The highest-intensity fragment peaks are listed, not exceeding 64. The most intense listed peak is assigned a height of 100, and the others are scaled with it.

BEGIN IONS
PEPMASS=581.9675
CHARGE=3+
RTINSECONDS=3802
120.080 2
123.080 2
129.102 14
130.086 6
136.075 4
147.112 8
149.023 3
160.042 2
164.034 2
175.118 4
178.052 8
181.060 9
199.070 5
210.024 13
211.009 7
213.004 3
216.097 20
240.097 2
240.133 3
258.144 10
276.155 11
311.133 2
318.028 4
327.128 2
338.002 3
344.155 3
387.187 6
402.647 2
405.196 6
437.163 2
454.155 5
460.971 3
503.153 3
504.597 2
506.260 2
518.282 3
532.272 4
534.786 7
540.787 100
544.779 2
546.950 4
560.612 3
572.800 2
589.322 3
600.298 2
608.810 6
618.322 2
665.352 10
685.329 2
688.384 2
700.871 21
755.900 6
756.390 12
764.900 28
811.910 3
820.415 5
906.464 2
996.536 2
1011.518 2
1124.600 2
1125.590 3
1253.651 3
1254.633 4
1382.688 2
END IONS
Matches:
1) SQQALQERDVAIEEK 99%
Molecular formula: C72H122N22O28; Calculated mass: 1742.8799 Da; Share of listed intensity explained: 45%; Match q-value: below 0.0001; Source protein: Sperm-associated antigen 5 (SPAG5, Q96R06); Protein positions: 673-687; Species: Homo sapiens; Order not shown by the fragments: S1-Q2, E7-D9
Fragment annotation: [(129.102, "y1-H2O"), (130.086, "y1-NH3"), (147.112, "y1"), (199.070, "b2-NH3"), (216.097, "b2"), (258.144, "y2-H2O"), (276.155, "y2"), (327.128, "b3-NH3"), (344.155, "b3"), (387.187, "y3-H2O"), (405.196, "y3"), (518.282, "y4"), (544.779, "y9²⁺"), (589.322, "y5"), (600.298, "y10-NH3²⁺"), (608.810, "y10²⁺"), (665.352, "y11²⁺"), (688.384, "y6"), (700.871, "y12²⁺"), (755.900, "y13-H2O²⁺"), (756.390, "y13-NH3²⁺"), (764.900, "y13²⁺"), (820.415, "y14-NH3²⁺")]

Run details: Organisms in this study: Homo sapiens and Mus musculus. Proteins were cut into peptides with trypsin. MS/MS acquired on Q Exactive.